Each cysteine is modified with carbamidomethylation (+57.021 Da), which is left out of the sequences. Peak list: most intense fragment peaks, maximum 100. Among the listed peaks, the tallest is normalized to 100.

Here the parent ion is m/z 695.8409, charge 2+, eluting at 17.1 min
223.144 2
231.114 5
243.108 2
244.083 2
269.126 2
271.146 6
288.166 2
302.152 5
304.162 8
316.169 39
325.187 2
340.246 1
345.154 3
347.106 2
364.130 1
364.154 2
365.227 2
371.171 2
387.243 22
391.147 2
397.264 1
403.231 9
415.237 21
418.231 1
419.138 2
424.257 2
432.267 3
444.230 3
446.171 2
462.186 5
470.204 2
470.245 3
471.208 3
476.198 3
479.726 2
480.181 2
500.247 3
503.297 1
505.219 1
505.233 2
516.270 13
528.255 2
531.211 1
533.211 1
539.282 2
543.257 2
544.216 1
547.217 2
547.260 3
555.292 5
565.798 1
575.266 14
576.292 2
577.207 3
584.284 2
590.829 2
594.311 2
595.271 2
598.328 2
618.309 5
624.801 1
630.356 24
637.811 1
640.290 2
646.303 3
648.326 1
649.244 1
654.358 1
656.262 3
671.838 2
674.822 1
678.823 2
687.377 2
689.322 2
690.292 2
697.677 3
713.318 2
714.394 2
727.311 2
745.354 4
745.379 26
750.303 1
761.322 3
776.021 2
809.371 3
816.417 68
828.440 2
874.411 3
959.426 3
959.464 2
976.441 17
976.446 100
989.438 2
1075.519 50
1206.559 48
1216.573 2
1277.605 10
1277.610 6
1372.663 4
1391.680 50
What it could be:
1. LAMVCADLNVER (prob. 99%)
Modified residues: only the fixed ones; Chemical formula: C57H99N17O19S2; Monoisotopic mass: 1389.6745 Da; Precursor error: -5.2 ppm; Share of listed intensity explained: 68%; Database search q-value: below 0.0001; Protein: Vitamin B12-dependent ribonucleotide reductase (Amuc_1970, B2UNR7); Protein positions: 497-508; Species: Akkermansia muciniphila; Measured neutral mass: 1389.667 Da; Residues whose order the peaks leave open: none
Marked peaks:
y2: 304.16
y3: 403.23
y5: 630.36
y6: 745.38
y7: 816.42
y8: 976.45
y9: 1075.52
y10: 1206.56
y11: 1277.61
b3: 316.17
b4: 415.24
b5: 575.27
b6: 646.30
b7: 761.32
b8: 874.41
b11: 1216.57
y4-NH3: 500.25
y8-NH3: 959.43
y8-H2O²⁺: 479.73
y10-NH3²⁺: 595.27
a4: 387.24
a6: 618.31
int MV: 231.11
int AMV: 302.15
int MVC: 391.15
int VCAD: 446.17
int AMVC: 462.19

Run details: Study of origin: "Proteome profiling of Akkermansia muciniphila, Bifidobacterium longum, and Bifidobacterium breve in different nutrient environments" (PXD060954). The sample analysed here came from Akkermansia muciniphila ATCC BAA-835. Cell pellets lysed in 8 M urea, reduced, FASP alkylation and trypsin digestion, C18 ZipTip desalting; nanoElute C18 (25 cm Aurora) separation on a timsTOF Pro in positive DDA-PASEF mode; spectral counting (NSAF) quantification. Recorded for this sample: strain: ATCC BAA-835; treatment: monoculture; medium: BHI base medium; material: cell pellet; time: 24 h. Proteins were digested with trypsin. The mass spectrometer was timsTOF Pro.